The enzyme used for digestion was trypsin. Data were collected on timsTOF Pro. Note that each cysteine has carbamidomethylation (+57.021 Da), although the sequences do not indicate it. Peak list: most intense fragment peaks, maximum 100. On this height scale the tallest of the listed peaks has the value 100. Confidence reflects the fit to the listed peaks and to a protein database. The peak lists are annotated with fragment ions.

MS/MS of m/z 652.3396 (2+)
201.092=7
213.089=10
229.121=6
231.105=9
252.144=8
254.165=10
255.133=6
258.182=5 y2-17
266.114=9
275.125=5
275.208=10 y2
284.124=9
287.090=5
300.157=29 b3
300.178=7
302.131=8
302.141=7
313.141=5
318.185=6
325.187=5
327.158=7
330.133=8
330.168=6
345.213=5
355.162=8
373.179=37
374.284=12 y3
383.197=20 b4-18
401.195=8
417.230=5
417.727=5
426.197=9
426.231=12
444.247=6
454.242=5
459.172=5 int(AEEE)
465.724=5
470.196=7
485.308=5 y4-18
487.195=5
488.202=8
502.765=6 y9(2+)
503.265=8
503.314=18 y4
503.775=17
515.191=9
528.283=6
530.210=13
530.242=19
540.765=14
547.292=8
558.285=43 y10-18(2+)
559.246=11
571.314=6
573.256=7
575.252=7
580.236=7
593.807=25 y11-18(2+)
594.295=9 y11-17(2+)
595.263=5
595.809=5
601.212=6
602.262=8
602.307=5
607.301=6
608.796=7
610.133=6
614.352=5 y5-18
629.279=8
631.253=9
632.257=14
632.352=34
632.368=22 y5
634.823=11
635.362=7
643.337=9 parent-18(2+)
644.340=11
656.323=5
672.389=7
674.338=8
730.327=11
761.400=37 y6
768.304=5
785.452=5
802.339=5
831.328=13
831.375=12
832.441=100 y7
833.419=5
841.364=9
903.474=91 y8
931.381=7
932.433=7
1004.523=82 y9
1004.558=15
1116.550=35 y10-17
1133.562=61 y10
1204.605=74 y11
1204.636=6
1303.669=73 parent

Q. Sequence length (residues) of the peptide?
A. The peptide has 12 residues.

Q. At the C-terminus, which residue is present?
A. Residue: lysine (K).

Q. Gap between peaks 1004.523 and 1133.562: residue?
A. The spacing comes out at 129.039. That corresponds to glutamate (E), residue mass 129.043.

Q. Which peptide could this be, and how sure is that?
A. VAETAAEEEVKK
Match confidence: almost certain

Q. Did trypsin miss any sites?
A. Cleavage did not occur after K11; the total is 1.

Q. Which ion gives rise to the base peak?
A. m/z 832.441 is y7: the last 7 residues (AEEEVKK), charge 1+.